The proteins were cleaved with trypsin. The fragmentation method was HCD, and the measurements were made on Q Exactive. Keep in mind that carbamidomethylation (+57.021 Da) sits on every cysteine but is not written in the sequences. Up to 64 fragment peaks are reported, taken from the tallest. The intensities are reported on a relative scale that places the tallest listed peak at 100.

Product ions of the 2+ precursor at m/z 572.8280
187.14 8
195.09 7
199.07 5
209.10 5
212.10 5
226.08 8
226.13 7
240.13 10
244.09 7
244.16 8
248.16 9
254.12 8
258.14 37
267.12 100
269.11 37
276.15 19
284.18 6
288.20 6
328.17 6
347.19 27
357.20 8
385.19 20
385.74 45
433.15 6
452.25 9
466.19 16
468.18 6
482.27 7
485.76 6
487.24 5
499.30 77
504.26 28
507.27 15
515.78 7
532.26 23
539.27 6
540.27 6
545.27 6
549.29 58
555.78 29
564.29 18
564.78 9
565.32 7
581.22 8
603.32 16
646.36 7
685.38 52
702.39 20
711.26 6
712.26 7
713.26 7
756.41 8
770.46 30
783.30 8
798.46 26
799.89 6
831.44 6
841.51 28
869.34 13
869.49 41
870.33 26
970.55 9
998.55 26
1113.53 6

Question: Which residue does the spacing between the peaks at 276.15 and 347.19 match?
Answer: The residue mass of alanine (A) is 71.04, which matches the gap of 71.04.

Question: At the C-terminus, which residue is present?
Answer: K, that is, lysine.

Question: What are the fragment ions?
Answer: y2 = 276.15; y3 = 347.19; y5 = 646.36; b4 = 499.30; b5 = 685.38; b6 = 798.46; b7 = 869.49; b8 = 998.55; y2-H2O = 258.14; b4-NH3 = 482.27; a6 = 770.46; a7 = 841.51

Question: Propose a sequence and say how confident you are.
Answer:
* RKVDWIAEK (0.99)

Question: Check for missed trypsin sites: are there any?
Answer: After R1 and K2; 2 in total.

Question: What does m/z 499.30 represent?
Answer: The identity of the m/z 499.30 peak is b4: the first 4 residues (RKVD), charge 1+.